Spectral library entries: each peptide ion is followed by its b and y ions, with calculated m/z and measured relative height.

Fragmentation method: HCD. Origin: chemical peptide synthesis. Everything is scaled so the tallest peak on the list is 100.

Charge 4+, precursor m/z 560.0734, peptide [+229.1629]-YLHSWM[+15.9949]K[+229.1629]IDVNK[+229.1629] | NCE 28
322.192 [35] b3²⁺
365.708 [39] b4²⁺
376.276 [26] y1
458.748 [13] b5²⁺
474.265 [17] b7³⁺
490.319 [39] y2
503.295 [13] y8³⁺
506.318 [30] b2
511.960 [35] b8³⁺
532.306 [13] y9³⁺
550.302 [100] b9³⁺
583.325 [22] b10³⁺
587.882 [30] y6²⁺
589.387 [52] y3
621.339 [9] b11³⁺
643.377 [30] b3
661.399 [48] y7²⁺
704.414 [26] y4
730.409 [9] b4
754.439 [22] y8²⁺
797.955 [17] y9²⁺
817.498 [9] y5

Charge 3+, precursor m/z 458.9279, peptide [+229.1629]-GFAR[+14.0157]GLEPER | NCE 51
175.119 [100] y1
287.192 [46] b1
304.162 [8] y2
338.211 [10] b4²⁺
366.721 [10] b5²⁺
401.214 [48] y3
423.263 [3] b6²⁺
434.260 [42] b2
487.785 [3] b7²⁺
505.297 [19] b3
530.257 [6] y4
643.341 [6] y5
700.362 [15] y6

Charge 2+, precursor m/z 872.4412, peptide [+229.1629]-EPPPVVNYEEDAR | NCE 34
175.119 [7] y1
246.156 [53] y2
359.213 [100] b1
361.183 [6] y3
456.266 [15] b2
490.226 [5] y4
553.318 [1] b3
596.286 [8] y10²⁺
619.268 [1] y5
644.812 [44] y11²⁺
693.338 [48] y12²⁺
749.440 [6] b5
782.332 [3] y6
848.508 [4] b6
896.374 [5] y7
962.551 [2] b7
995.443 [7] y8
1094.511 [2] y9
1191.564 [18] y10
1254.657 [1] b9
1288.617 [13] y11
1385.670 [54] y12
1498.726 [3] b11

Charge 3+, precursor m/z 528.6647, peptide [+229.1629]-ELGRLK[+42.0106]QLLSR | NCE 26
175.119 [93] y1
262.151 [25] y2
343.213 [61] b4²⁺
359.213 [28] b1
375.235 [19] y3
488.319 [31] y4
548.837 [57] b7²⁺
556.849 [24] y9²⁺
605.379 [82] b8²⁺
613.391 [54] y10²⁺
616.378 [48] y5
661.922 [99] b9²⁺
705.438 [100] b10²⁺
786.483 [15] y6
798.503 [35] b5

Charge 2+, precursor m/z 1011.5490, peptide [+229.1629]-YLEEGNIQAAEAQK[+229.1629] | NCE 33
376.276 [86] y1
393.234 [100] b1
504.334 [51] y2
506.318 [59] b2
575.371 [83] y3
635.360 [73] b3
704.414 [40] y4
764.403 [56] b4
775.451 [53] y5
821.424 [25] b5
846.488 [54] y6
935.467 [69] b6
974.547 [49] y7
1048.551 [44] b7
1087.631 [19] y8
1176.610 [37] b8
1201.674 [9] y9
1247.647 [25] b9
1258.695 [31] y10
1318.684 [18] b10
1387.738 [20] y11
1447.727 [18] b11
1516.781 [13] y12
1518.764 [8] b12
1629.865 [12] y13
1646.822 [4] b13

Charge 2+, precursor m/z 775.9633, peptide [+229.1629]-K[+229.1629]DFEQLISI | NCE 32
219.134 [6] y2
332.218 [1] y3
489.787 [8] b4²⁺
553.816 [51] b5²⁺
587.428 [1] b1
610.358 [100] b6²⁺
666.900 [60] b7²⁺
702.455 [3] b2
710.416 [20] b8²⁺
978.566 [2] b4
1106.625 [4] b5
1219.709 [4] b6
1332.793 [1] b7

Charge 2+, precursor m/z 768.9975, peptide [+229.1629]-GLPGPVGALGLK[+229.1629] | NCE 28
287.192 [9] b1
376.276 [16] y1
400.276 [100] b2
489.360 [4] y2
492.326 [2] y8²⁺
497.328 [2] b3
546.381 [13] y3
554.350 [7] b4
569.363 [35] y10²⁺
625.905 [5] y11²⁺
659.465 [6] y4
730.502 [3] y5
750.471 [7] b6
787.524 [11] y6
807.493 [2] b7
878.530 [3] b8
983.645 [5] y8
991.614 [4] b9
1040.667 [3] y9
1048.635 [1] b10
1137.719 [41] y10
1161.719 [4] b11
1250.803 [1] y11

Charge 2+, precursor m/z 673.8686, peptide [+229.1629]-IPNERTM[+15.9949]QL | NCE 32
260.160 [3] y2
343.254 [100] b1
420.250 [5] b5²⁺
470.774 [3] b6²⁺
502.745 [4] y8²⁺
544.292 [3] b7²⁺
554.350 [2] b3
608.321 [6] b8²⁺
664.345 [4] y5
683.393 [7] b4
907.430 [1] y7
1004.483 [44] y8

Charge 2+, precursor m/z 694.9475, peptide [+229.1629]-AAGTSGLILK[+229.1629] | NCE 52
301.207 [100] b1
372.244 [46] b2
376.276 [33] y1
429.266 [37] b3
489.360 [18] y2
530.314 [30] b4
602.444 [5] y3
617.346 [35] b5
674.367 [62] b6
772.549 [1] y5
787.451 [14] b7
900.535 [2] b8